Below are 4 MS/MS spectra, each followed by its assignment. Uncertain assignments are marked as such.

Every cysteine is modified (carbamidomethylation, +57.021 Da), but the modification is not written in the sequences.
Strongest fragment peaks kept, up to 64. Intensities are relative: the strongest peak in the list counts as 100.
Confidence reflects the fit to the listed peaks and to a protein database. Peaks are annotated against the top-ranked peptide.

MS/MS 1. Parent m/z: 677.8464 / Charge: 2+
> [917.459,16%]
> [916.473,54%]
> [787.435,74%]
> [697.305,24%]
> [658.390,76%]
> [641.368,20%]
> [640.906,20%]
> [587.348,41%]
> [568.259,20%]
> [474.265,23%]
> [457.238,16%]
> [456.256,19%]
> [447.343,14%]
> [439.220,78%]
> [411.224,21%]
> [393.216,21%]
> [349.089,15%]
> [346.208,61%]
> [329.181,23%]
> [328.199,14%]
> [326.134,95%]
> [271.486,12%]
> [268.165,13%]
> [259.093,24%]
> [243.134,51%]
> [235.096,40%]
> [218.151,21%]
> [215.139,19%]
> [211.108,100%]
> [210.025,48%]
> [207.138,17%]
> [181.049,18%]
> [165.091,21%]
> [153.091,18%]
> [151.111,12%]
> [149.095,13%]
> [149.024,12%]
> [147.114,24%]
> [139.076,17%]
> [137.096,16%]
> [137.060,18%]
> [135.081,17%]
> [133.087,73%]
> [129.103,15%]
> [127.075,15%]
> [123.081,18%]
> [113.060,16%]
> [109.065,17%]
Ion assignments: 147.114 y1, 218.151 y2, 346.208 y3, 474.265 y4, 587.348 y5, 658.390 y6, 787.435 y7, 916.473 y8, 211.108 b2, 326.134 b3, 439.220 b4, 568.259 b5, 697.305 b6, 129.103 y1-H2O, 328.199 y3-H2O, 329.181 y3-NH3, 456.256 y4-H2O, 457.238 y4-NH3, 641.368 y6-NH3, 411.224 a4, 215.139 internal LE-CO, 243.134 internal LE, 259.093 internal EE
Leading candidate: LN[-17.0265]DLEEALQQAK (more likely than not)

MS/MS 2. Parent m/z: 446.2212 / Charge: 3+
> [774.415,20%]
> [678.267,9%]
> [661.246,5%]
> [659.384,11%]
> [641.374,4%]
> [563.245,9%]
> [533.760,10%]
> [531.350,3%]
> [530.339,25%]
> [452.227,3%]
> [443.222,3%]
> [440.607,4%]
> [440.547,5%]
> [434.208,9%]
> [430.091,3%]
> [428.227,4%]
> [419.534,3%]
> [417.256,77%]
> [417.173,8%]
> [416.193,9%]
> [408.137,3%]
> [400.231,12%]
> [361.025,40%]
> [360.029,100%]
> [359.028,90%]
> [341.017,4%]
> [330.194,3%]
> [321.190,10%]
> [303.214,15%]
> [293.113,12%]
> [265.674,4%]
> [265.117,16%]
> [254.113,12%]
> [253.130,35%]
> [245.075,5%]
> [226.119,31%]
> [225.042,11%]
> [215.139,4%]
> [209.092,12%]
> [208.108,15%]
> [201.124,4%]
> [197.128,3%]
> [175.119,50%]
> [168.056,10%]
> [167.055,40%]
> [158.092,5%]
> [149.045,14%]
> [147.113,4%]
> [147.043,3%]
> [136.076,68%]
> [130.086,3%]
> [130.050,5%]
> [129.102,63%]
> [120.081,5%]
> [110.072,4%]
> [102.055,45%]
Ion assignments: 175.119 y1, 303.214 y2, 417.256 y3, 530.339 y4, 265.674 y4^2+, 659.384 y5, 330.194 y5^2+, 774.415 y6, 452.227 y7^2+, 533.760 y8^2+, 136.076 b2^2+, 434.208 b3, 563.245 b4, 678.267 b5, 158.092 y1-NH3, 400.231 y3-NH3, 641.374 y5-H2O, 321.190 y5-H2O^2+, 443.222 y7-H2O^2+, 253.130 b2-H2O, 254.113 b2-NH3, 416.193 b3-H2O, 417.173 b3-NH3, 209.092 b3-NH3^2+, 661.246 b5-NH3, 440.547 prec-NH3^3+, 245.075 internal ED, 265.117 internal YE-CO, 293.113 internal YE, 408.137 internal YED, 102.055 imm(E)
Leading candidate: [+27.9949]-NKYEDEINKR (highly likely)
Monoisotopic mass: 1335.6419 Da; Bonds covered: 8 of 9; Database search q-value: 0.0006; Order not shown by the fragments: N1-K2

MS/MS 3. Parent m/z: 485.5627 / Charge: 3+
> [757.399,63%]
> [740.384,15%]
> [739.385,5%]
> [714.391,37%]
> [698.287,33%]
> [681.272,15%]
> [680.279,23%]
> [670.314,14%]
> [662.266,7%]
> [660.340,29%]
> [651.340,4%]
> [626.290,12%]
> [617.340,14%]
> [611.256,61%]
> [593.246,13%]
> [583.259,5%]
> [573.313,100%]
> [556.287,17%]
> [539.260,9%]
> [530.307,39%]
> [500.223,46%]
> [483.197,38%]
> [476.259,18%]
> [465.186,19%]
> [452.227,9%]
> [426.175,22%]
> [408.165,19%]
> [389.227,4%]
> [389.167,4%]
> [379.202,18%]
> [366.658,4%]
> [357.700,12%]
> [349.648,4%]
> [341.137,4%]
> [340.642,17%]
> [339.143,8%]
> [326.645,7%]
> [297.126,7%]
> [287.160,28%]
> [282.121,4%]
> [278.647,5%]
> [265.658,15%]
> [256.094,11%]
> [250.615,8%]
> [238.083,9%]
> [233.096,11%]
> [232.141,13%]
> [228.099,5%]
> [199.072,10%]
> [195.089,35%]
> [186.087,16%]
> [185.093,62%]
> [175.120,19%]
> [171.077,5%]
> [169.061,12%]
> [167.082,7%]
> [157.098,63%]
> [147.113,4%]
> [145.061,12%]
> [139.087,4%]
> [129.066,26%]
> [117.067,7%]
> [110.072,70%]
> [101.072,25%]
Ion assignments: 175.120 y1, 232.141 y2, 389.227 y3, 476.259 y4, 573.313 y5, 287.160 y5^2+, 660.340 y6, 757.399 y7, 379.202 y7^2+, 195.089 b2, 282.121 b3, 339.143 b4, 426.175 b5, 483.197 b6, 611.256 b7, 698.287 b8, 349.648 b8^2+, 556.287 y5-NH3, 278.647 y5-NH3^2+, 739.385 y7-H2O, 408.165 b5-H2O, 465.186 b6-H2O, 233.096 b6-H2O^2+, 593.246 b7-H2O, 297.126 b7-H2O^2+, 680.279 b8-H2O, 340.642 b8-H2O^2+, 341.137 b8-NH3^2+, 389.167 b9-H2O^2+, 583.259 a7, 117.067 internal GS-CO, 145.061 internal GS, 157.098 internal SP-CO, 167.082 internal SP-H2O, 185.093 internal SP, 186.087 internal GQ, 101.072 imm(Q), 110.072 imm(H)
Leading candidate: HGSGSGQSPSPSR[+0.9840]GR (highly likely)
Monoisotopic mass: 1453.6658 Da; Bonds covered: 13 of 14; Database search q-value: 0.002; Protein: Hornerin (HRNR, Q86YZ3); Species: Homo sapiens; Order not shown by the fragments: H1-G2

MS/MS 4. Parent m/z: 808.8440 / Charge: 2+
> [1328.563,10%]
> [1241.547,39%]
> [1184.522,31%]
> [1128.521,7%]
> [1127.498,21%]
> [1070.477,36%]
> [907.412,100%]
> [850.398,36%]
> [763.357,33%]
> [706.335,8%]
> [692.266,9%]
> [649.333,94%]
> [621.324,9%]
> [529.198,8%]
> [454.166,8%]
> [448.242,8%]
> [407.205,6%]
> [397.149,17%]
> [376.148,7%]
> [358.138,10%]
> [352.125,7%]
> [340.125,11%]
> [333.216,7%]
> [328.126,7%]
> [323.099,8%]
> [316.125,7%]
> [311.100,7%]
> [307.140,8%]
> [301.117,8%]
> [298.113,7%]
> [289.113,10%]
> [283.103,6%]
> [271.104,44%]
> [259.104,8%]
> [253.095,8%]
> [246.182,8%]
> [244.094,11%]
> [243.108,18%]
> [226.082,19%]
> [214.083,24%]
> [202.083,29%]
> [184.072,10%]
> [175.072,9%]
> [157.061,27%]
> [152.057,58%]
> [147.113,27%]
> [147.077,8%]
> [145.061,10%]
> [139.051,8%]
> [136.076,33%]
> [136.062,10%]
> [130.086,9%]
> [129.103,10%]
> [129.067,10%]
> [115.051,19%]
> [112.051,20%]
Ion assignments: 147.113 y1, 246.182 y2, 333.216 y3, 448.242 y4, 706.335 y8, 763.357 y9, 850.398 y10, 907.412 y11, 1070.477 y12, 1127.498 y13, 1184.522 y14, 1241.547 y15, 1328.563 y16, 115.051 b2, 202.083 b3, 289.113 b4, 376.148 b5, 129.103 y1-H2O, 130.086 y1-NH3, 184.072 b3-H2O, 271.104 b4-H2O, 358.138 b5-H2O, 529.198 b8-H2O, 692.266 b9-H2O, 145.061 internal GS, 147.077 internal SS-CO, 157.061 internal SS-H2O, 175.072 internal SS, 259.104 internal SGGG, 136.076 imm(Y)
Leading candidate: GGSSSGGGYGSGGGGSS[+27.9949]SVK (more likely than not); else GGSSSGGGYGSGGGGSSS[+27.9949]VK (less likely); else GGSSSGGGYGSGGGGS[+27.9949]SSVK (less likely)
Protein: Keratin, type II cytoskeletal 2 epidermal (KRT2, P35908); Location: 604-623; Species: Homo sapiens

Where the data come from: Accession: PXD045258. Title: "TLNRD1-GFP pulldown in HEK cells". Sample species: Homo sapiens. Experimental condition: strain: HEK293T; material: cell lysate; genotype: transient expression of GFP; treatment: GFP bait (control); medium: DMEM with 10% fetal bovine serum; extract: GFP-Trap pulldown. The digesting enzyme was trypsin. The instrument in this experiment was Orbitrap Fusion Lumos; ions were fragmented by HCD.